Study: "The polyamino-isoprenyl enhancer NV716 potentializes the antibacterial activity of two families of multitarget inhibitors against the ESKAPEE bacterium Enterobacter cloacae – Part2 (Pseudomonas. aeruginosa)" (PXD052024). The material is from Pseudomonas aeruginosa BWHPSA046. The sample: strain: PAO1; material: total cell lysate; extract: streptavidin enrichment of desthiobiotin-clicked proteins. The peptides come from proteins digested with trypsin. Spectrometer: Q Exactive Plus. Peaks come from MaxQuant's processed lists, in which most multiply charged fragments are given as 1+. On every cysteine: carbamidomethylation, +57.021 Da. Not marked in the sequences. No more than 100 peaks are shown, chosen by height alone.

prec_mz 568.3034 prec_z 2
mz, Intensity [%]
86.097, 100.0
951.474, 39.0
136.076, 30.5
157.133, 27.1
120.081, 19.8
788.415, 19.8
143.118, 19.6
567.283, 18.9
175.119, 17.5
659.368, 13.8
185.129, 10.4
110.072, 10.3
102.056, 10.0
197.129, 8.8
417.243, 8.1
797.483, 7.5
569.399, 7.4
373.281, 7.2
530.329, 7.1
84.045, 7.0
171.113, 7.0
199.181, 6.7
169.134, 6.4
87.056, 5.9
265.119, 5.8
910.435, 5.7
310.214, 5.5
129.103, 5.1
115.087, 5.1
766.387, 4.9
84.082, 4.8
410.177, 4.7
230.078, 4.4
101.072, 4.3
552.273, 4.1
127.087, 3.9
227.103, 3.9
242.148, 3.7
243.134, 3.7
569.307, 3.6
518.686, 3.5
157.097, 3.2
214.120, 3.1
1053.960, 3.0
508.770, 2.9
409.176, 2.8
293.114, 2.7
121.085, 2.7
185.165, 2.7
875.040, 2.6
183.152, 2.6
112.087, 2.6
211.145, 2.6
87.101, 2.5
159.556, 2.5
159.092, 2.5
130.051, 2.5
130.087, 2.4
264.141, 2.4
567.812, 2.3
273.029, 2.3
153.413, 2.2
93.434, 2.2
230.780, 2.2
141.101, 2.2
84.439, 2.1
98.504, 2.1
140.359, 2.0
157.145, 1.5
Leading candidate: ALYEELLER (almost certain)
Theoretical neutral mass: 1134.5921 Da; Precursor mass error: +0.1 ppm; Explained intensity: 55%; Cleavages seen: 6 of 8; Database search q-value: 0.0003; From protein: DNA mismatch repair protein MutS (mutS, Q9HY08); Location: 525-533; Protein's organism: Pseudomonas aeruginosa; Precursor neutral mass: 1134.592 Da; Residues the ladder does not order: A1-L2, L7-E8
Identified fragments:
175.119 → y1
417.243 → y3
530.329 → y4
659.368 → y5
788.415 → y6
951.474 → y7
185.129 → b2
157.133 → a2
243.134 → internal EL
265.119 → internal YE-28
293.114 → internal YE
84.045 → imm E-18
86.097 → imm L/I
102.056 → imm E
112.087 → imm R-17
136.076 → imm Y
87.101 → imm L/I 13C